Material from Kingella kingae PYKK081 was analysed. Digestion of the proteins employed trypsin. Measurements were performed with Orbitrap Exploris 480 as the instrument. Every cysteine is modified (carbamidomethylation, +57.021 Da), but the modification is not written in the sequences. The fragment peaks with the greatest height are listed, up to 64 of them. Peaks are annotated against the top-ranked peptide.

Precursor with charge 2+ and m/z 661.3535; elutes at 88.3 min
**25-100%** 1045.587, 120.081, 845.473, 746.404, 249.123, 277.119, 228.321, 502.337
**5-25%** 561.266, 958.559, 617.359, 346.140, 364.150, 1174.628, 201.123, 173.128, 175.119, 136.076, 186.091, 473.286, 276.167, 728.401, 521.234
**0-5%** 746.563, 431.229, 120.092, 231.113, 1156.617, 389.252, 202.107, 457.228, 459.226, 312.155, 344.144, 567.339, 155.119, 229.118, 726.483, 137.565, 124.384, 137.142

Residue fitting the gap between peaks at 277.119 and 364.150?
The interval measures 87.031 and matches serine (S), residue mass 87.032.

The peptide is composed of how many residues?
11 residues.

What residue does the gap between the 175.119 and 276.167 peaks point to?
Spacing 101.048 -> threonine (T), residue mass 101.048.

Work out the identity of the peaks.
{"175.119": "y1 +R", "276.167": "y2 +T", "389.252": "y3 +I", "502.337": "y4 +L", "617.359": "y5 +D", "746.404": "y6 +E", "845.473": "y7 +V", "958.559": "y8 +L", "1045.587": "y9 +S", "1174.628": "y10 +E", "277.119": "b2 +FE", "364.150": "b3 +S", "728.401": "y6-H2O", "1156.617": "y10-H2O", "346.140": "b3-H2O", "459.226": "b4-H2O", "249.123": "a2", "173.128": "SL-CO internal", "201.123": "SL internal", "229.118": "VE internal", "344.144": "VED internal", "457.228": "LVED internal", "120.081": "Imm-F"}

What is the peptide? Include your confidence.
FESLVEDLITR (confident, 99%)

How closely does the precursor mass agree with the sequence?
Using the theoretical m/z of 661.3535, one obtains an error of -0.1 ppm.

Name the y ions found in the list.
y1, y2, y3, y4, y5, y6, y7, y8, y9 and y10.

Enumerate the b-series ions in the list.
b2 and b3.